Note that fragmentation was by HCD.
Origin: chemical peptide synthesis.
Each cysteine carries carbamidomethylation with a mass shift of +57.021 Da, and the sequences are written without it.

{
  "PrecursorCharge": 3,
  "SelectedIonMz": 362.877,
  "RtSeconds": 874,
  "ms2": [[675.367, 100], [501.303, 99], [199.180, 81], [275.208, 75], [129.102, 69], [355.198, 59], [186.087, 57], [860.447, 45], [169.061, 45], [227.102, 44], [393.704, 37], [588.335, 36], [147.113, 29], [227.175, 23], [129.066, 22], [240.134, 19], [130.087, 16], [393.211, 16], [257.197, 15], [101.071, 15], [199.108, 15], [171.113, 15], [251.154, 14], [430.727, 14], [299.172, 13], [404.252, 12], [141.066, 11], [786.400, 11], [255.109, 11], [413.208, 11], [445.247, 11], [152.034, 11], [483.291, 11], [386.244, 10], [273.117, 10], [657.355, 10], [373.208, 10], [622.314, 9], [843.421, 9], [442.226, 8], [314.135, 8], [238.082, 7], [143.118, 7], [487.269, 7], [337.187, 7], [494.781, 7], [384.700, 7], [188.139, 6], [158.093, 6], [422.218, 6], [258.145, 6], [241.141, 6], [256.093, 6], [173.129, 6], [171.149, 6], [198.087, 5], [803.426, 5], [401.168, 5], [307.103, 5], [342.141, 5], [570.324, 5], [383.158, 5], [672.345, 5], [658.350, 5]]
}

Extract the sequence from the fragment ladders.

Charge 3+ and m/z 362.877 put the neutral mass of the precursor at 1085.609 Da.

Starting from water plus a proton (19.018), the y series reads from the C-terminus:
y1 147.113: +128.095 = K
y2 275.208: +128.095 = K
y3 404.252: +129.044 = E
y4 501.303: +97.051 = P
y5 588.335: +87.032 = S
y6 675.367: +87.032 = S
y7 803.426: +128.059 = Q
y8 860.447: +57.021 = G
Between the last y ion and the whole peptide (MH+): 226.17 = perhaps L/I + L/I

Sequence with mass gaps: <226.17>GQSSPEKK.

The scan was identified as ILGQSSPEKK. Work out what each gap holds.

The gap of 226.17 is IL, calculated 226.168.
The whole peptide comes to 1085.608 Da, against 1085.609 measured.

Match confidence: 99%
Ions assigned: [(147.113, "y1"), (275.208, "y2"), (404.252, "y3"), (501.303, "y4"), (251.154, "y4++"), (588.335, "y5"), (675.367, "y6"), (803.426, "y7"), (860.447, "y8"), (430.727, "y8++"), (487.269, "y9++"), (227.175, "b2"), (129.102, "y1-H2O"), (130.087, "y1-NH3"), (257.197, "y2-H2O"), (483.291, "y4-H2O"), (570.324, "y5-H2O"), (657.355, "y6-H2O"), (786.400, "y7-NH3"), (393.211, "y7-H2O++"), (393.704, "y7-NH3++"), (843.421, "y8-NH3"), (422.218, "y8-NH3++"), (199.180, "a2"), (143.118, "internal-LG-CO"), (158.093, "internal-GQ-CO"), (171.113, "internal-LG"), (186.087, "internal-GQ"), (199.108, "internal-PE-CO"), (227.102, "internal-PE"), (240.134, "internal-EK-H2O"), (255.109, "internal-GQS-H2O"), (258.145, "internal-EK"), (273.117, "internal-GQS"), (299.172, "internal-LGQ"), (314.135, "internal-SPE"), (337.187, "internal-PEK-H2O"), (355.198, "internal-PEK"), (401.168, "internal-SSPE"), (442.226, "internal-SPEK"), (101.071, "imm. Q")]